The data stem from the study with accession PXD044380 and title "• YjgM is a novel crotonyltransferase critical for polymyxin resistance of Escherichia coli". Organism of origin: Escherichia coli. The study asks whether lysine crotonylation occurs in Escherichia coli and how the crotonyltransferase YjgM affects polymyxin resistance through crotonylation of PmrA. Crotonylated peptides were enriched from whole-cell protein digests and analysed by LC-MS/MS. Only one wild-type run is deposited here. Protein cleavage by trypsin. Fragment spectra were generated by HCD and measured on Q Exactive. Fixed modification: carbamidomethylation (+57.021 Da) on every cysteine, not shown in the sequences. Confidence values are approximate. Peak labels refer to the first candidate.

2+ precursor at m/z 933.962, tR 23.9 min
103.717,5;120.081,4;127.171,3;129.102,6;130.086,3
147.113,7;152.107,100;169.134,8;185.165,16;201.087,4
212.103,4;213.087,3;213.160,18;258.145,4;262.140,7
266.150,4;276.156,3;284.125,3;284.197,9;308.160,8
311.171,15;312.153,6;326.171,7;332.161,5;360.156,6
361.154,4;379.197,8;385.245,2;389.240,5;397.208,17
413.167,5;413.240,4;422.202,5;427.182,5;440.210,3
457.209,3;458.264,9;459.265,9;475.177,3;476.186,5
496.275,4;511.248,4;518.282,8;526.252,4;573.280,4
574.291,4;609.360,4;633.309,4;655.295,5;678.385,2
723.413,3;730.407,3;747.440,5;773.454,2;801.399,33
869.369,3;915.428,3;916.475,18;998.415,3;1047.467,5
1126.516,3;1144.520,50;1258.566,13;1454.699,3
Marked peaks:
m/z 129.102: y(1)-H2O
m/z 130.086: y(1)-NH3
m/z 147.113: y(1)
m/z 185.165: a(2)
m/z 213.160: b(2)
m/z 258.145: y(2)-H2O
m/z 276.156: y(2)
m/z 284.125: int(PAD)
m/z 284.197: b(3)
m/z 379.197: int(AEK[Crotonyl]-H2O)
m/z 385.245: a(4)
m/z 389.240: y(3)
m/z 397.208: int(AEK[Crotonyl])
m/z 413.167: int(PADE)
m/z 413.240: b(4)
m/z 496.275: int(VAEK[Crotonyl])
m/z 511.248: int(AEK[Crotonyl]N)
m/z 518.282: y(4)
m/z 526.252: int(PADEL)
m/z 609.360: b(5)
m/z 633.309: y(5)
m/z 655.295: int(PADELE)
m/z 801.399: y(7)
m/z 1047.467: y(9)
m/z 1126.516: y(10)-H2O
m/z 1144.520: y(10)
m/z 1258.566: y(11)
Top hit: LVAEK[Crotonyl]NPDMPADELEK
Conf.: confident
Alternatives: none
Modifications: crotonylation on K5 | Formula: C81H131N19O29S | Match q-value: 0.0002 | Source protein: Arginine--tRNA ligase (argS, Q8XCH2) | Protein positions: 404-419 | Taxon: Escherichia coli | Measured neutral mass: 1865.909 Da | Residues the ladder does not order: L1-V2, D8-M9, P10-A11